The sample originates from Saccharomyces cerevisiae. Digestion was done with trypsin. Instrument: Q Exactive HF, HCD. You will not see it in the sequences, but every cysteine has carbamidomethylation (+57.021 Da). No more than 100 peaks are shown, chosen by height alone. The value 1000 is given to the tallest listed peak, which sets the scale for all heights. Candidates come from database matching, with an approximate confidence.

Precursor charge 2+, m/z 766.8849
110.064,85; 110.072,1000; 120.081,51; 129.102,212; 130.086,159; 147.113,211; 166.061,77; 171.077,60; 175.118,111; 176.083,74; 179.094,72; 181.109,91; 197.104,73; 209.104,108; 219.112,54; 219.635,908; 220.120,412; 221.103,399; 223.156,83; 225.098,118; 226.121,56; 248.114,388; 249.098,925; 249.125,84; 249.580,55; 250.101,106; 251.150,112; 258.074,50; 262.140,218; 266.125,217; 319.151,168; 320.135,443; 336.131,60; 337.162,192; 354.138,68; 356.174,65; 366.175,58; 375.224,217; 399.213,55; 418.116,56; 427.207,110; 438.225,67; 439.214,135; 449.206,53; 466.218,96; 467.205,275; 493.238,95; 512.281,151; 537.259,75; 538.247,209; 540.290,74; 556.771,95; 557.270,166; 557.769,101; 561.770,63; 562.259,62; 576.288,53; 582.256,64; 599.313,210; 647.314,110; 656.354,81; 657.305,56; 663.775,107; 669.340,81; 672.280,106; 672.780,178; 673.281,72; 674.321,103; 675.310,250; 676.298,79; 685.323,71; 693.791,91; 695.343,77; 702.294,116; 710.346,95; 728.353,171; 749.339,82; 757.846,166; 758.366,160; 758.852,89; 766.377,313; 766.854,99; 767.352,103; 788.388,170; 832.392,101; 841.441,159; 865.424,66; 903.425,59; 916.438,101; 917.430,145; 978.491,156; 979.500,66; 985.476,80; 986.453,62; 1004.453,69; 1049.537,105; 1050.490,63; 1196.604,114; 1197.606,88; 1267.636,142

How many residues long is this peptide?
A total of 13 residues.

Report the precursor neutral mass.
That works out to 1531.755 Da: (m/z − 1.00728) × 2.

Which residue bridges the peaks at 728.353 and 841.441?
Here the gap is 113.088, a match for leucine or isoleucine (L/I) with its residue mass of 113.084.

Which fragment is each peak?
y1 +K = 147.113, y2 +D = 262.140, y3 +L = 375.224, y4 +H = 512.281, y5 +S = 599.313, y6 +E = 728.353, y7 +I = 841.441, y8 +H = 978.491, y9 +A = 1049.537, y10 +F = 1196.604, y11 +A = 1267.636, b2 +QH = 266.125, b3 +A = 337.162, y1-H2O = 129.102, y1-NH3 = 130.086, y6-H2O = 710.346, b2-H2O = 248.114, b2-NH3 = 249.098, b3-H2O = 319.151, b3-NH3 = 320.135, b4-H2O = 466.218, b4-NH3 = 467.205, b5-H2O = 537.259, b5-NH3 = 538.247, b6-H2O = 674.321, b7-NH3 = 788.388, b8-H2O = 916.438, b8-NH3 = 917.430, b9-NH3 = 1004.453, b12-NH3++ = 685.323, p-NH3++ = 758.366, int. HA-CO = 181.109, int. SH-CO = 197.104, int. HA = 209.104, int. AF = 219.112, int. HI-CO = 223.156, int. SH = 225.098, int. HI = 251.150, int. ESH-H2O = 336.131, int. ESH = 354.138, int. HAF = 356.174, int. HLD = 366.175, int. HAFA = 427.207, imm H = 110.072, imm F = 120.081, b2-NH3 13C = 250.101, y8 13C = 979.500, y10 13C = 1197.606

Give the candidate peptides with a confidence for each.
{"QHAFAHIESHLDK": 0.99}

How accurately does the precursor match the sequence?
Computed m/z 766.8839, giving +1.4 ppm error.

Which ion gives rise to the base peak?
m/z 110.072 is assigned as imm H, that is, the immonium ion of histidine.